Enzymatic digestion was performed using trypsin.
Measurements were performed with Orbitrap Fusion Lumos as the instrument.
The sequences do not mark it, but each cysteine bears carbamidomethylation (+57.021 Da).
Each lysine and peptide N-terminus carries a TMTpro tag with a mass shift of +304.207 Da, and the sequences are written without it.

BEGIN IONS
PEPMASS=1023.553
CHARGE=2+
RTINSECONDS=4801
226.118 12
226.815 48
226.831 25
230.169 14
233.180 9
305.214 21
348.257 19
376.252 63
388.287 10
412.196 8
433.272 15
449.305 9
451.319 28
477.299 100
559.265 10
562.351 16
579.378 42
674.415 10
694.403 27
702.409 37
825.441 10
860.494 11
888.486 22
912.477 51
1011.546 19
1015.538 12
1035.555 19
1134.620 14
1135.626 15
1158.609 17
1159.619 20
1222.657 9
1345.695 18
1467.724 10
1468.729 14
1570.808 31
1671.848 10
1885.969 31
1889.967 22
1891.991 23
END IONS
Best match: ATPQWFVSMDQK
Match probability: 99%
Modifications: only the fixed ones
Calculated mass: 2045.0901 Da
Precursor neutral mass: 2045.091 Da
Ion assignments: y1+ at 451.319; y2+ at 579.378; y3+ at 694.403; y4+ at 825.441; y5+ at 912.477; y6+ at 1011.546; y7+ at 1158.609; b1+ at 376.252; b2+ at 477.299; b4+ at 702.409; b5+ at 888.486; b6+ at 1035.555; b7+ at 1134.620; b10+ at 1467.724; y2-NH3+ at 562.351; a1+ at 348.257; a2+ at 449.305; a4+ at 674.415; a5+ at 860.494; internal PQ at 226.118; internal PQW at 412.196; internal PQWF at 559.265; whole tag at 305.214; b7+ 13C at 1135.626; y7+ 13C at 1159.619; b10+ 13C at 1468.729